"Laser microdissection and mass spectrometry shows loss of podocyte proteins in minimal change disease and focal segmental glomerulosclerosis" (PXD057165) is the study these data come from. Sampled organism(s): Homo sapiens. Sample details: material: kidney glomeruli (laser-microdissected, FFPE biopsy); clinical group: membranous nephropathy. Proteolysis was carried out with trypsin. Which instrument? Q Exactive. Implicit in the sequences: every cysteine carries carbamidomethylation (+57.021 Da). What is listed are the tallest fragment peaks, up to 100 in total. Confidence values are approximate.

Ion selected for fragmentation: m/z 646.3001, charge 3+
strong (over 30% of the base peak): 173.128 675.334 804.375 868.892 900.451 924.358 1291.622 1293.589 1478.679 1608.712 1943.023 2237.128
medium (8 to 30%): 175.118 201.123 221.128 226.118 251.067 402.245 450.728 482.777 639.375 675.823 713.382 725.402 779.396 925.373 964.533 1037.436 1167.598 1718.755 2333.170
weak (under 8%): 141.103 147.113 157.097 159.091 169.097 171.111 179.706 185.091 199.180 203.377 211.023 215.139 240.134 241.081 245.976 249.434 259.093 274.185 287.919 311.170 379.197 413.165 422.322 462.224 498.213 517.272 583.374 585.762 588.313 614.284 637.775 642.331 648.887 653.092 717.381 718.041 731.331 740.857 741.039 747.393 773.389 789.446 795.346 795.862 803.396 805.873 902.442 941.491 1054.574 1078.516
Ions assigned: a2 173.128; y1 175.118; b2 201.123; internal-PQ 226.118; internal-EE-H2O 241.081; internal-EE 259.093; y3 402.245; y8(2+) 450.728; y4 517.272; y5 588.313; y6 675.334; y13-NH3(2+) 731.331; y14-NH3(2+) 795.862; y7 803.396; y14(2+) 804.375; y15(2+) 868.892; y8 900.451; b8 924.358; b9 1037.436; y13 1478.679; y15-H2O 1718.755
Call: SLEEEGQELPQSADVQR, carrying a sodium ion in place of a proton (+21.982 Da) at an undetermined site 0.90
Protein: Nestin (NES, P48681)
Residues: 934-950
Observed mass: 1935.878 Da